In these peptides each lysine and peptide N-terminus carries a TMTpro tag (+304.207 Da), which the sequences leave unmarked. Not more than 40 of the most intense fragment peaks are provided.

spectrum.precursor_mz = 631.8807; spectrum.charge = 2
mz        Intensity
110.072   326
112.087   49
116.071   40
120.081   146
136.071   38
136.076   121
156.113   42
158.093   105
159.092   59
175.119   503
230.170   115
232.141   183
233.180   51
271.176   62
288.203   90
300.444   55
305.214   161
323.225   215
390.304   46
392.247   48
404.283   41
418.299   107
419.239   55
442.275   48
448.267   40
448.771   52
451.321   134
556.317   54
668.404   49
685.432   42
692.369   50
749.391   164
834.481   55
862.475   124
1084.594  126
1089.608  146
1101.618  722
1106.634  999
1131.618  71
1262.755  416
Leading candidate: SWNGLILR, very high
Formula: C52[13C]7H96N14[15N]2O14; Precursor mass error: +0.1 ppm; Matched intensity: 33%; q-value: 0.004; Protein: Trafficking protein particle complex subunit 10 (TRAPPC10, P48553); Residues: 278-285; Taxon: Homo sapiens; Stretches of unproven order: none
Fragment ions: 112.087 (immonium R-NH3) | 158.093 (y1-NH3) | 159.092 (immonium W) | 175.119 (y1) | 271.176 (y2-NH3) | 288.203 (y2) | 305.214 (intact tag) | 392.247 (b1) | 668.404 (y6-NH3) | 685.432 (y6) | 692.369 (b3) | 749.391 (b4) | 834.481 (a5) | 862.475 (b5) | 1262.755 (precursor)

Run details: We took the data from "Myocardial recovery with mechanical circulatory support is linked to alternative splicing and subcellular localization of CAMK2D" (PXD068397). Sample source (organism): Homo sapiens. The sample was digested using trypsin. Instrument for these spectra: Q Exactive HF-X. Where isotope peaks gave a fragment's charge, it was converted to its singly charged m/z.